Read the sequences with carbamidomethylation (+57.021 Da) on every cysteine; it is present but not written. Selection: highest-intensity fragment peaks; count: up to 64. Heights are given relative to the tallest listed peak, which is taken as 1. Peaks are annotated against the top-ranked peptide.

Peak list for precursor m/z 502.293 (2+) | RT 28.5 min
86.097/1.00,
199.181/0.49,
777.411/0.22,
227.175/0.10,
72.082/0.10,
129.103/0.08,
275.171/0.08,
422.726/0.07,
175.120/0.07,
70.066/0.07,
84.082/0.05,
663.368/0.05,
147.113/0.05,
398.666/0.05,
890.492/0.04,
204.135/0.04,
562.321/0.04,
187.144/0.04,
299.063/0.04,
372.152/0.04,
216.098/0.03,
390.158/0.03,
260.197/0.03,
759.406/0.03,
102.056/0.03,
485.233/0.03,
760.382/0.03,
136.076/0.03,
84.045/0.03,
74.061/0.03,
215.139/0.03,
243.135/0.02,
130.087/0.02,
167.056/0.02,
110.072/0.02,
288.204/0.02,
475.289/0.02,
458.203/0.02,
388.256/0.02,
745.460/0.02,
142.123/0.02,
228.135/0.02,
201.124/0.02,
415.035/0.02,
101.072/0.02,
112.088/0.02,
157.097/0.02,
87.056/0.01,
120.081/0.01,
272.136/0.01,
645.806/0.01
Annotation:
147.113  y1
204.135  y2
275.171  y3
388.256  y4
475.289  y5
562.321  y6
663.368  y7
777.411  y8
890.492  y9
227.175  b2
129.103  y1-18
130.087  y1-17
759.406  y8-18
760.382  y8-17
199.181  a2
201.124  internal SI
216.098  internal NT
228.135  internal IN
74.061  T immonium
84.082  K-17 immonium
86.097  L/I immonium
87.056  N immonium
Peptide candidates:
- IINTSSIAGK | 99%
PTMs: none
Elemental formula: C43H78N12O15
Organism: Paracoccus denitrificans
Measured neutral mass: 1002.571 Da
Order not shown by the fragments: none

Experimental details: Taxonomy: Paracoccus denitrificans PD1222. Experimental condition: strain: PD1222; material: cells; time: mid-exponential phase; extract: SDS lysate, tryptic peptides (SP3). Peptides were produced with trypsin as the protease. Source instrument: Q Exactive.